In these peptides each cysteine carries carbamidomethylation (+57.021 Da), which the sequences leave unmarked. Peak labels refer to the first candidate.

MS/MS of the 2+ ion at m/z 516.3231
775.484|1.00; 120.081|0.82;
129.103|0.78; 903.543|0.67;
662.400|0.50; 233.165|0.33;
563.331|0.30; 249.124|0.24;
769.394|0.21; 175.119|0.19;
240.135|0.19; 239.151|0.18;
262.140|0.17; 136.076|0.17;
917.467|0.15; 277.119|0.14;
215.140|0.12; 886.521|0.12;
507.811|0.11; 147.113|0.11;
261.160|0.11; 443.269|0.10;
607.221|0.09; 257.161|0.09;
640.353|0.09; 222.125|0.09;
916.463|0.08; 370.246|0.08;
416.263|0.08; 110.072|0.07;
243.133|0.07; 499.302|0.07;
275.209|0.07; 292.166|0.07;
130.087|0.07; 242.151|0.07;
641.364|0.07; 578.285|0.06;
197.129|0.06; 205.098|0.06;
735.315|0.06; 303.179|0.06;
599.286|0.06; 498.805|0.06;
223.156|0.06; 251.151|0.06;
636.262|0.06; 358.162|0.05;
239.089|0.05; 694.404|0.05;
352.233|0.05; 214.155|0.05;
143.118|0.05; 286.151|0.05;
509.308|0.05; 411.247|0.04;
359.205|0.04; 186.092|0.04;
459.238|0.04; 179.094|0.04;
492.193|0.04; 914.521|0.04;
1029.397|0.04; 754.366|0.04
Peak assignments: [(175.119, "y1 +R"), (303.179, "y2 +Q"), (416.263, "y3 +L"), (563.331, "y4 +F"), (662.400, "y5 +V"), (775.484, "y6 +I"), (903.543, "y7 +Q"), (257.161, "b2 +KQ"), (370.246, "b3 +I"), (286.151, "y2-17"), (886.521, "y7-17"), (239.151, "b2-18"), (240.135, "b2-17"), (352.233, "b3-18"), (507.811, "precursor-17^2"), (214.155, "internal-QI-28"), (233.165, "internal-FL-28"), (242.151, "internal-QI"), (261.160, "internal-FL"), (120.081, "imm(F)")]
Match: KQIVFLQR [99%]
Molecular formula: C48H82N14O11; Precursor error: +2.8 ppm; Explained intensity: 54%; Neutral mass: 1030.632 Da; Order not fixed by the main ion series: none

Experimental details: The sample was sourced from Homo sapiens. Ions fragmented via HCD.